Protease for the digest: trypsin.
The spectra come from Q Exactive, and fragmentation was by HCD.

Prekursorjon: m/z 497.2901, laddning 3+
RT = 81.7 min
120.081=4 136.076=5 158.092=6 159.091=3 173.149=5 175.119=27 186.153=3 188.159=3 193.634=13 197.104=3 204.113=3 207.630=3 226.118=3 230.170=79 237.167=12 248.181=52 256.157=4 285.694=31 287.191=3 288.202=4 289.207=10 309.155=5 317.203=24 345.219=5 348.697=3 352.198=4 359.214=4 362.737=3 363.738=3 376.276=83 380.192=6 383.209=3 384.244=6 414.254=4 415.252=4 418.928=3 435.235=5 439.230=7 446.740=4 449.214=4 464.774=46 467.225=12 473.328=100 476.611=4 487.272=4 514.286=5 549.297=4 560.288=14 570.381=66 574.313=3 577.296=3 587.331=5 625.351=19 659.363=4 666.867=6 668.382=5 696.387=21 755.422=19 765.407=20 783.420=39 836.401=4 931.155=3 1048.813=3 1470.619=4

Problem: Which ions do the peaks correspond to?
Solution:
- 230.170: intact tag
- 237.167: y2++
- 285.694: y3++
- 289.207: a1
- 309.155: PPN internal
- 317.203: b1
- 376.276: y1
- 380.192: PPNA internal
- 414.254: b2
- 467.225: PPNAS internal
- 473.328: y2
- 570.381: y3
- 587.331: y9++
- 625.351: b4
- 696.387: b5
- 755.422: a6
- 765.407: b6-H2O
- 783.420: b6

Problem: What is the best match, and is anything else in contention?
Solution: [+229.1629]-SPPNASHPPK[+229.1629]
Confidence: 99%

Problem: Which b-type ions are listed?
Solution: b1, b2, b4, b5 and b6.

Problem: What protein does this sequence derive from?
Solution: CapZ-interacting protein (RCSD1, Q6JBY9), residues 68 to 77.